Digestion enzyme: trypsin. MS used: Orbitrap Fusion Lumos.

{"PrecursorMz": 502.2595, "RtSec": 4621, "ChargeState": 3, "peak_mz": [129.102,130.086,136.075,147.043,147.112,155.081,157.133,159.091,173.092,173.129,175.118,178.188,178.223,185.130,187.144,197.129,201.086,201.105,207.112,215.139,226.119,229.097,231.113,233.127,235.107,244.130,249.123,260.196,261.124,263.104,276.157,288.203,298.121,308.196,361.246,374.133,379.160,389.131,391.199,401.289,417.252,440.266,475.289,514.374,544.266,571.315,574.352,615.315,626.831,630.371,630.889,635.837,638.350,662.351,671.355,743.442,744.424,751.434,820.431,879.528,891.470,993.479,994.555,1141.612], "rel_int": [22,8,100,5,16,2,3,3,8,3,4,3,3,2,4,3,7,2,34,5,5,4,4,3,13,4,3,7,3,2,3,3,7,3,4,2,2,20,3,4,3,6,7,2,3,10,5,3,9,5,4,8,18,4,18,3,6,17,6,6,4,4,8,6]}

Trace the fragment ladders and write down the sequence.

Precursor record: m/z 502.2595 | charge 3+ | neutral mass 1503.757 Da.

In the y series, reading runs from the C-terminus and begins at water plus a proton (19.018):
y1 147.112: +128.094 = K
y2 260.196: +113.084 = L/I
y3 361.246: +101.050 = T
y4 475.289: +114.043 = N
y5 638.350: +163.061 = Y
y6 751.434: +113.084 = L/I
y7 879.528: +128.094 = K
y8 994.555: +115.027 = D
From the end of the y ladder to the whole peptide (MH+): 510.21 = an unread stretch

Sequence with mass gaps: [510.21 Da]DKLYNTLK. L stands for leucine or isoleucine, which have the same mass.

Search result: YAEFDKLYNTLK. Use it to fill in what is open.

510.21: YAEF, 510.211 by calculation
Whole peptide: calculated 1503.761 Da, measured 1503.757.

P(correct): 99%
Annotated peaks: 129.102 y1-H2O, 130.086 y1-NH3, 136.075 immonium Y, 147.112 y1, 173.092 internal AE-CO, 187.144 internal TL-CO, 197.129 internal TL-H2O, 201.086 internal AE, 207.112 a2, 215.139 internal TL, 235.107 b2, 244.130 internal DK, 260.196 y2, 263.104 internal FD, 361.246 y3, 379.160 internal YNT, 391.199 internal FDK, 440.266 y7++, 475.289 y4, 571.315 y9++, 626.831 y10-H2O++, 635.837 y10++, 638.350 y5, 662.351 y11-H2O++, 671.355 y11++, 751.434 y6, 879.528 y7, 994.555 y8